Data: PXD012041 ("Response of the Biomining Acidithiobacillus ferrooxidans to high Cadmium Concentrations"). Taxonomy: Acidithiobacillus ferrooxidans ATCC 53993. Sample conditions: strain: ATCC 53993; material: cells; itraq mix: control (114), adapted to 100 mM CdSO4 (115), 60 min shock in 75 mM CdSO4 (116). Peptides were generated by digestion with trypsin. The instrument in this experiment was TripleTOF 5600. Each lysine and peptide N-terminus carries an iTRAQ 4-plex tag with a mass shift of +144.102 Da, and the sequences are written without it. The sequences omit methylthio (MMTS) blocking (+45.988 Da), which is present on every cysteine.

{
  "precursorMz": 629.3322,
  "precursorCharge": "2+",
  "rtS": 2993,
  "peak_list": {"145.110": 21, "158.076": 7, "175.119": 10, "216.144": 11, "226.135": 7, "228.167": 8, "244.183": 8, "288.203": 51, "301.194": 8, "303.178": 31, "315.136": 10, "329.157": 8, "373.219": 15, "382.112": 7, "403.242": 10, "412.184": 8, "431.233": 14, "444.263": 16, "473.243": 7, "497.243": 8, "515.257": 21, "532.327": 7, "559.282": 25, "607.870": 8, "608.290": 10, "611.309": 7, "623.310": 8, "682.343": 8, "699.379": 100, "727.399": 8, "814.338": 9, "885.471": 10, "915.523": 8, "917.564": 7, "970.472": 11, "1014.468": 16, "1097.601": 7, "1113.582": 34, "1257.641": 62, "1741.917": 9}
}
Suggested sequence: VEADPQADLR
Estimated probability: 99%
Other possibilities: -
PTMs: only the fixed ones | Formula: C50[13C]3H88N15[15N]O19 | Monoisotopic mass: 1256.6483 Da | Precursor error: +1.3 ppm | Residues the ladder does not order: P5-D8
Annotated peaks: tag ion 145.110 | y1 175.119 | y2 288.203 | b2 373.219 | internal-ADPQ 412.184 | b3 444.263 | b4 559.282 | y6-NH3 682.343 | y6 699.379 | b8 970.472 | y9 1014.468